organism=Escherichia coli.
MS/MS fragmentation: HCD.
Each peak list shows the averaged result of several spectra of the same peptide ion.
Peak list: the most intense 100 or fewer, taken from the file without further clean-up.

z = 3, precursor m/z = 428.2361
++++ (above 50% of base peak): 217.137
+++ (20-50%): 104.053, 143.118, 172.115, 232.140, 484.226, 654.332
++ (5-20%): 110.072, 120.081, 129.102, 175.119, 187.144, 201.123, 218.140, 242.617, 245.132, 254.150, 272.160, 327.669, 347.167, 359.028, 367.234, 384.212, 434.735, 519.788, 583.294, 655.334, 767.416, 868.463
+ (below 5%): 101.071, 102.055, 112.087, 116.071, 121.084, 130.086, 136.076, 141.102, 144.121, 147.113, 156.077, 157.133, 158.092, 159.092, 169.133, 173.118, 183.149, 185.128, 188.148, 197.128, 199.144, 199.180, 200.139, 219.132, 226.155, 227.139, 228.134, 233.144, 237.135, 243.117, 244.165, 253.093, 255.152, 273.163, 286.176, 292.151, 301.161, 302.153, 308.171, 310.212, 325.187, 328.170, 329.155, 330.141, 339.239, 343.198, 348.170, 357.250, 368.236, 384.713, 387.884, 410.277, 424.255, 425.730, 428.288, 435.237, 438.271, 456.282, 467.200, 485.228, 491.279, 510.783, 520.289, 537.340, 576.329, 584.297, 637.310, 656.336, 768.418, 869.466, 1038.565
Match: MIGLTIAVHN(+0.98)GR (very high)
Modifications: deamidation on N10; Monoisotopic mass: 1281.6863 Da; Order not shown by the fragments: none
Peak annotations: 217.137 (a2), 654.332 (y6), 104.053 (imm(M)), 232.140 (y2), 484.226 (y4), 583.294 (y5), 272.160 (int(GLT)), 347.167 (y3), 254.150 (int(GLT-H2O)), 767.416 (y7), 868.463 (y8), 655.334 (y6 M+1), 327.669 (y6^2+), 245.132 (b2), 434.735 (y8^2+), 110.072 (imm(H)), 218.140 (a2 M+1), 242.617 (y4^2+), 519.788 (y10^2+), 384.212 (y7^2+), 175.119 (y1), 286.176 (int(TIA)), 302.153 (b3), 768.418 (y7 M+1), 584.297 (y5 M+1), 485.228 (y4 M+1), 869.466 (y8 M+1), 292.151 (y5^2+), 520.289 (y10^2+ M+1), 435.237 (y8^2+ M+1), 185.128 (int(IA)), 510.783 (y10-H2O^2+), 233.144 (y2 M+1), 328.170 (y6^2+ M+1), 348.170 (y3 M+1), 384.713 (y7^2+ M+1), 157.133 (int(IA-CO)), 273.163 (int(GLT) M+1), 425.730 (y8-H2O^2+), 491.279 (y9^2+), 637.310 (y6-NH3), 329.155 (y3-H2O), 467.200 (y4-NH3), 255.152 (int(GLT-H2O) M+1), 656.336 (y6 M+2), 253.093 (int(HN(+0.98))), 1038.565 (y10), 330.141 (y3-NH3), 243.117 (y4^2+ M+1), 308.171 (int(AVH)), 158.092 (y1-NH3), 237.135 (int(VH)), 112.087 (imm(R-NH3)), 576.329 (y11^2+)